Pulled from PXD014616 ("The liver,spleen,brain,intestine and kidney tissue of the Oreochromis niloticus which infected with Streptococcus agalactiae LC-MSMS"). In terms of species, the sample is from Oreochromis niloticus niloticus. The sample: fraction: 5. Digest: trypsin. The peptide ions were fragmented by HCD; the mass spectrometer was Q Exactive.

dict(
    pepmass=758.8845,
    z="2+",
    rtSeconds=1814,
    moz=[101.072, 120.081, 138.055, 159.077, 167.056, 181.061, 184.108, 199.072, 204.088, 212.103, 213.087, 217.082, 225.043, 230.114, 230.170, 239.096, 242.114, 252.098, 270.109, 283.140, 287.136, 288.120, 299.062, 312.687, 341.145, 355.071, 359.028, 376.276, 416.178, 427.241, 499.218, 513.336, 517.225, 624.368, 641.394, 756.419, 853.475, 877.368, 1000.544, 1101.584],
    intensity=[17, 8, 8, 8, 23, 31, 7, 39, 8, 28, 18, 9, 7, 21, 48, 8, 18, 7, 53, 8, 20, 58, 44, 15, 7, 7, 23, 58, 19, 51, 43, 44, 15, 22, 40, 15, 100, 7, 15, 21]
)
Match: [Acetyl]-SSAQTFPDQHK[TMT6plex] - secure, 99%
Modifications: acetylation on the N-terminus and a TMT 6/10/11-plex tag on K11
Error: +1.6 ppm
Share of listed intensity explained: 78%
Bond coverage: 9 of 10
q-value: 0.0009
Protein's organism: Oreochromis niloticus
Precursor neutral mass: 1515.754 Da
Residues whose order the peaks leave open: S1-S2
Matched peaks:
| m/z | ion |
|---|---|
| 376.276 | y1 +K[TMT6plex] |
| 513.336 | y2 +H |
| 641.394 | y3 +Q |
| 756.419 | y4 +D |
| 853.475 | y5 +P |
| 427.241 | y5++ |
| 1000.544 | y6 +F |
| 1101.584 | y7 +T |
| 217.082 | b2 +[Acetyl]-SS |
| 288.120 | b3 +A |
| 416.178 | b4 +Q |
| 517.225 | b5 +T |
| 624.368 | y3-NH3 |
| 199.072 | b2-H2O |
| 270.109 | b3-H2O |
| 499.218 | b5-H2O |
| 159.077 | internal-SA |
| 212.103 | internal-QT-H2O |
| 213.087 | internal-PD |
| 230.114 | internal-QT |
| 287.136 | internal-SAQ |
| 341.145 | internal-PDQ |
| 101.072 | imm. Q |
| 120.081 | imm. F |
| 230.170 | whole tag |